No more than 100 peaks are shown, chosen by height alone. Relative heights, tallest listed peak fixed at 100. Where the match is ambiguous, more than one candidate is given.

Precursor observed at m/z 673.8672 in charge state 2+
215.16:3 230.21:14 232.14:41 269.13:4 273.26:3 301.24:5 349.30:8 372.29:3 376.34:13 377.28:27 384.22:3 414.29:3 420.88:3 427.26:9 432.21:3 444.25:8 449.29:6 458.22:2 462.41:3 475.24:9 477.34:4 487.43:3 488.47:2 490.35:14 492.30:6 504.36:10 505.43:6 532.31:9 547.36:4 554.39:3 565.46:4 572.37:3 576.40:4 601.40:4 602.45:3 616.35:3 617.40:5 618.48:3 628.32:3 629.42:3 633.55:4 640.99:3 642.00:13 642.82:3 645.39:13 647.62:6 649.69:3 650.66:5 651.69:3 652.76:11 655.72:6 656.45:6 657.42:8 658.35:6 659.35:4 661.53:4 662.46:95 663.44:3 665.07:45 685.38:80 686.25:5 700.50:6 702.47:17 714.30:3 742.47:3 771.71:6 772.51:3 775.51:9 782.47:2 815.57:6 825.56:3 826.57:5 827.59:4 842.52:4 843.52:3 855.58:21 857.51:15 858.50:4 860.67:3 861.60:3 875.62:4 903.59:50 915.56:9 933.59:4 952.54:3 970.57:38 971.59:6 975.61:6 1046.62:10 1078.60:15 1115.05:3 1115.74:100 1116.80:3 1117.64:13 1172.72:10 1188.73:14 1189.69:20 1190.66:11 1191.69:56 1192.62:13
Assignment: (tmt)-FLGDLQPDGR (confidence 99%)
Mods: a TMT 6/10/11-plex tag on the N-terminus
Error: +0.4 ppm
Neutral mass: 1345.720 Da
Stretches of unproven order: P7-D8
Assignments:
ion	m/z
y2-NH3	215.16
y2	232.14
a1	349.30
b1	377.28
y4-NH3	427.26
y4	444.25
a2	462.41
b2	490.35
b3	547.36
y5-H2O	554.39
y5	572.37
b4-NH3	645.39
b4	662.46
b4 isotope	663.44
prec-H2O++	665.07
y6	685.38
y6 isotope	686.25
b5	775.51
y7-H2O	782.47
y8	857.51
y8 isotope	858.50
a6	875.62
b6	903.59
y9-H2O	952.54
y9	970.57
y9 isotope	971.59
b8	1115.74
b8 isotope	1116.80
b9	1172.72

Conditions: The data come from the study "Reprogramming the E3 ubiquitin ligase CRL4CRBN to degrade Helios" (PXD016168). The specimen is from Homo sapiens. Experimental condition: run type: fraction series; strain: Jurkat; material: cells; health: T-cell acute lymphoblastic leukemia cell line; time: 4 hours; tmt channels: vehicle (DMSO) x3, ALV1 1 µM, ALV2 1 µM; fraction: 12. Proteins were proteolysed with trypsin. The instrument was Orbitrap Fusion Lumos, and the fragmentation method was CID. Fragments were measured at unit resolution, so match them within 0.5 m/z.